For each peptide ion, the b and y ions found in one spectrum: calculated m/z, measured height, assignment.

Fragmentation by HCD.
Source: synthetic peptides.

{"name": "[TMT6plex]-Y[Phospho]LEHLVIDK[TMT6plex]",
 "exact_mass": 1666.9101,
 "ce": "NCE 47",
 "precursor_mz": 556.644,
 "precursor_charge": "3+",
 "masses": [376.276, 426.696, 473.200, 491.303, 586.284, 604.387, 703.455, 715.327, 816.539, 852.385],
 "heights": [650, 440, 500, 330, 390, 300, 180, 1000, 30, 120],
 "annotation": ["y1+", "b4++", "b1+", "y2+", "b2+", "y3+", "y4+", "b3+", "y5+", "b4+"]}

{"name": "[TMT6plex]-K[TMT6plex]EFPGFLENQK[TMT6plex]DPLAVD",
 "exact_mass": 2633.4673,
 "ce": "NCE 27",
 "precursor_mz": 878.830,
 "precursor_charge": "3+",
 "masses": [233.113, 304.150, 358.739, 432.273, 480.800, 509.310, 514.287, 582.845, 629.314, 639.387, 703.908, 760.929, 824.959, 863.539, 886.475, 986.572, 1003.588, 1061.101, 1114.631, 1164.682, 1166.169, 1201.688, 1228.673, 1277.766, 1357.716, 1406.808],
 "heights": [211, 53, 211, 421, 105, 158, 474, 579, 105, 684, 895, 421, 421, 211, 105, 211, 421, 1000, 53, 53, 263, 369, 158, 53, 53, 53],
 "annotation": ["y2+", "y3+", "b2++", "b3++", "b4++", "b5++", "y5+", "b6++", "y6+", "b7++", "b8++", "b9++", "b10++", "b3+", "y14++", "y7+", "b11++", "b12++", "y8+", "b6+", "b14++", "b15++", "y9+", "b7+", "y10+", "b8+"]}

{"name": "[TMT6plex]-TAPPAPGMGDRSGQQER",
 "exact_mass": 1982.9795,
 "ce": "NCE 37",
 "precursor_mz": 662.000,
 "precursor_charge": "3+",
 "masses": [175.119, 331.218, 402.255, 430.720, 432.220, 499.308, 617.300, 640.835, 659.302, 667.398, 704.332, 743.347, 776.891, 791.873, 821.472, 827.392, 860.433, 905.441, 1124.561],
 "heights": [470, 380, 1000, 450, 50, 90, 60, 70, 140, 520, 170, 190, 70, 780, 60, 390, 70, 350, 60],
 "annotation": ["y1+", "b1+", "b2+", "y7++", "y3+", "b3+", "y5+", "b11++", "y12++", "b5+", "y6+", "y14++", "b14++", "y15++", "b7+", "y16++", "y7+", "b16++", "b10+"]}

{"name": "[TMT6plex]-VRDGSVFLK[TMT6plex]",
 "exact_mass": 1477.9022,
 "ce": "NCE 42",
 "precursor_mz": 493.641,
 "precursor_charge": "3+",
 "masses": [243.174, 300.687, 329.198, 329.239, 372.714, 376.276, 422.248, 485.340, 489.360, 495.782, 552.324, 575.843, 600.367, 636.428, 657.388, 735.497, 744.420, 822.529, 843.489, 879.550, 990.557, 994.577, 1103.641],
 "heights": [70, 170, 50, 90, 180, 1000, 120, 30, 550, 170, 40, 10, 20, 310, 20, 40, 50, 10, 70, 30, 70, 10, 20],
 "annotation": ["b2++", "b3++", "b4++", "b1+", "b5++", "y1+", "b6++", "b2+", "y2+", "b7++", "b8++", "y8++", "b3+", "y3+", "b4+", "y4+", "b5+", "y5+", "b6+", "y6+", "b7+", "y7+", "b8+"]}

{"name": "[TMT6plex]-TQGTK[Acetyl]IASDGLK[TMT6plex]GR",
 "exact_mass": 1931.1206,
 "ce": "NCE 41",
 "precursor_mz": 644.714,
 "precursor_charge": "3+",
 "masses": [175.119, 232.140, 331.218, 351.745, 380.256, 394.229, 437.769, 459.276, 481.285, 516.298, 516.804, 617.346, 658.398, 708.922, 737.433, 759.504, 787.451, 801.462, 874.531, 879.512, 900.535, 961.563, 971.572, 1032.600, 1145.684, 1173.631, 1230.653, 1473.859],
 "heights": [180, 70, 190, 20, 1000, 20, 30, 150, 30, 110, 50, 200, 30, 10, 60, 270, 310, 70, 50, 50, 80, 100, 50, 160, 60, 90, 10, 30],
 "annotation": ["y1+", "y2+", "b1+", "y4++", "y5++", "b5++", "y6++", "b2+", "y7++", "b3+", "y8++", "b4+", "y10++", "y11++", "y12++", "y5+", "b5+", "y13++", "y6+", "b13++", "b6+", "y7+", "b7+", "y8+", "y9+", "b9+", "b10+", "y12+"]}

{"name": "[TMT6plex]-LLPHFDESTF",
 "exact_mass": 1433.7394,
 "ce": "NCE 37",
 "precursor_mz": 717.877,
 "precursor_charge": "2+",
 "masses": [166.086, 267.134, 343.254, 419.263, 456.338, 476.776, 541.298, 553.391, 584.814, 690.450, 837.518, 952.545],
 "heights": [40, 40, 240, 80, 1000, 710, 190, 240, 50, 260, 20, 20],
 "annotation": ["y1+", "y2+", "b1+", "b5++", "b2+", "b6++", "b7++", "b3+", "b8++", "b4+", "b5+", "b6+"]}

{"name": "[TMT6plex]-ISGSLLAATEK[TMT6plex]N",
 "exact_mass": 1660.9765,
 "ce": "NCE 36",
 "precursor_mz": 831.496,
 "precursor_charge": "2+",
 "masses": [343.254, 430.286, 487.308, 490.319, 574.340, 588.345, 619.361, 687.424, 720.409, 765.469, 791.446, 800.508, 862.483, 871.545, 942.582, 975.567, 1043.630, 1088.651, 1172.672, 1175.683, 1232.705, 1319.737],
 "heights": [1000, 360, 230, 510, 590, 20, 250, 720, 350, 510, 430, 730, 480, 520, 280, 250, 120, 100, 90, 60, 70, 250],
 "annotation": ["b1+", "b2+", "b3+", "y2+", "b4+", "y9++", "y3+", "b5+", "y4+", "b11++", "y5+", "b6+", "y6+", "b7+", "b8+", "y7+", "b9+", "y8+", "b10+", "y9+", "y10+", "y11+"]}

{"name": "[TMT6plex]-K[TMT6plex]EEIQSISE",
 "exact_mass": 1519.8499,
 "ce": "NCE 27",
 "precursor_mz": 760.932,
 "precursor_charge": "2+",
 "masses": [148.060, 235.092, 348.177, 479.802, 543.832, 563.267, 587.348, 643.890, 687.406, 716.471, 845.513, 958.597, 1086.656, 1173.688, 1286.772],
 "heights": [20, 130, 20, 120, 490, 30, 1000, 890, 580, 30, 60, 70, 70, 60, 20],
 "annotation": ["y1+", "y2+", "y3+", "b4++", "b5++", "y5+", "b6++", "b7++", "b8++", "b2+", "b3+", "b4+", "b5+", "b6+", "b7+"]}

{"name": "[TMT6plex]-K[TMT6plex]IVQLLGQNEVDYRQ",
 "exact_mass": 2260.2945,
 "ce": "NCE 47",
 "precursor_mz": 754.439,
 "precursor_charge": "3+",
 "masses": [147.076, 294.218, 303.178, 350.760, 400.294, 464.323, 466.241, 520.865, 577.407, 581.268, 587.428, 605.918, 669.947, 680.336, 700.512, 799.581, 809.379, 923.422, 927.639, 1040.723, 1108.502, 1221.586, 1334.670],
 "heights": [130, 620, 70, 670, 820, 1000, 920, 250, 80, 70, 400, 40, 10, 40, 170, 130, 20, 40, 130, 30, 60, 10, 10],
 "annotation": ["y1+", "b1++", "y2+", "b2++", "b3++", "b4++", "y3+", "b5++", "b6++", "y4+", "b1+", "b7++", "b8++", "y5+", "b2+", "b3+", "y6+", "y7+", "b4+", "b5+", "y9+", "y10+", "y11+"]}

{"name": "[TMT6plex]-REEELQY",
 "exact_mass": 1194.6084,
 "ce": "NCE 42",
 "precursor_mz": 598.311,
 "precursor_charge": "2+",
 "masses": [182.081, 310.140, 386.271, 387.203, 443.745, 507.775, 515.314, 644.357, 773.399, 886.483, 1014.542],
 "heights": [280, 30, 110, 1000, 190, 140, 70, 240, 710, 170, 30],
 "annotation": ["y1+", "y2+", "b1+", "b4++", "b5++", "b6++", "b2+", "b3+", "b4+", "b5+", "b6+"]}

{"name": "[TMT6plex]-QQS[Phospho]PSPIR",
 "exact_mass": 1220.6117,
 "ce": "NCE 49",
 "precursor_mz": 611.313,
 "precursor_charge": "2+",
 "masses": [175.119, 358.229, 385.256, 472.288, 486.287, 569.341],
 "heights": [1000, 560, 250, 50, 300, 450],
 "annotation": ["y1+", "b1+", "y3+", "y4+", "b2+", "y5+"]}

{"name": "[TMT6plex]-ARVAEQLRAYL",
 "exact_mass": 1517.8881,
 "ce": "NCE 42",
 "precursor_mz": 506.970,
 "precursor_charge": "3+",
 "masses": [132.102, 229.158, 278.692, 295.165, 301.207, 314.211, 378.732, 382.227, 442.761, 457.308, 499.303, 522.303, 635.388, 756.457, 763.446, 884.515, 892.489, 963.526, 997.599, 1062.594],
 "heights": [260, 540, 40, 180, 200, 100, 480, 20, 1000, 20, 420, 220, 160, 60, 200, 60, 120, 140, 20, 60],
 "annotation": ["y1+", "b2++", "b3++", "y2+", "b1+", "b4++", "b5++", "y6++", "b6++", "b2+", "b7++", "y4+", "y5+", "b5+", "y6+", "b6+", "y7+", "y8+", "b7+", "y9+"]}

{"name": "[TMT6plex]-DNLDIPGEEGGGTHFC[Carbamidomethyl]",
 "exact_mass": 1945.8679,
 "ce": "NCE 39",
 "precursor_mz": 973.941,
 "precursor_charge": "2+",
 "masses": [179.048, 326.117, 345.197, 459.240, 463.176, 572.324, 687.351, 735.288, 800.435, 954.509, 1083.552, 1147.447, 1212.595],
 "heights": [110, 80, 210, 170, 100, 80, 1000, 20, 230, 10, 20, 20, 10],
 "annotation": ["y1+", "y2+", "b1+", "b2+", "y3+", "b3+", "b4+", "y7+", "b5+", "b7+", "b8+", "y11+", "b9+"]}

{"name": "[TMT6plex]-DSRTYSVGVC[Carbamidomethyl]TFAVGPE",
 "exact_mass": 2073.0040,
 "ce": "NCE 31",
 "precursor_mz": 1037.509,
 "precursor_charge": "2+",
 "masses": [148.060, 245.113, 302.135, 345.197, 401.203, 472.240, 548.285, 588.330, 597.819, 619.309, 677.835, 728.359, 801.893, 837.411, 852.441, 886.946, 915.456, 963.983, 1194.632, 1673.815],
 "heights": [10, 390, 300, 100, 60, 20, 10, 10, 20, 10, 80, 170, 420, 1000, 20, 470, 260, 10, 40, 10],
 "annotation": ["y1+", "y2+", "y3+", "b1+", "y4+", "y5+", "b8++", "b3+", "b9++", "y6+", "b10++", "b11++", "b12++", "b13++", "b5+", "b14++", "b15++", "b16++", "b9+", "b13+"]}